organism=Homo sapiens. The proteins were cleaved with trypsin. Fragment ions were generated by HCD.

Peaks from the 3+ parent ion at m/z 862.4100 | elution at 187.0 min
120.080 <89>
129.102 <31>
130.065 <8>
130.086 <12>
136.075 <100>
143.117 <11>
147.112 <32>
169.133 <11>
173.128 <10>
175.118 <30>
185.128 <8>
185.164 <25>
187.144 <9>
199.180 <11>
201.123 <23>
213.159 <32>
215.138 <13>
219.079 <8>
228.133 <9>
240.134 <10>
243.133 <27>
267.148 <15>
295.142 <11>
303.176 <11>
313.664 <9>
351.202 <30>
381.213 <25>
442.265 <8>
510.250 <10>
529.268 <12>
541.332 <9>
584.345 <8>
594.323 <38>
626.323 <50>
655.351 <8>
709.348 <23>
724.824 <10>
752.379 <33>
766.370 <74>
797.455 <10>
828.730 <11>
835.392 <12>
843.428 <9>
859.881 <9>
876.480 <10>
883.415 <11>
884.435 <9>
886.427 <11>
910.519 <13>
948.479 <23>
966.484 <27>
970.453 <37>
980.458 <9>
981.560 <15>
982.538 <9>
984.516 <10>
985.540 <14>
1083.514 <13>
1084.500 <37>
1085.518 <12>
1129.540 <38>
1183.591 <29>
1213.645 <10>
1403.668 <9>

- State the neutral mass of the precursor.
  The expression (m/z − 1.00728) × 3 evaluates to 2584.208 Da.

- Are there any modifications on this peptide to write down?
  Yes (deamidation on Q19).

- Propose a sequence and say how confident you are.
  FFEGPVTGIFSGYVNSMLQ[+0.9840]EYAK (99%)

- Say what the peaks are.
  120.080 -> imm. F; 129.102 -> y1-H2O; 130.086 -> y1-NH3; 136.075 -> imm. Y; 147.112 -> y1; 201.123 -> y2-NH3; 267.148 -> a2; 295.142 -> b2; 381.213 -> y3; 510.250 -> y4; 752.379 -> y6; 835.392 -> b8; 883.415 -> y7; 948.479 -> b9; 970.453 -> y8; 1084.500 -> y9; 1403.668 -> y12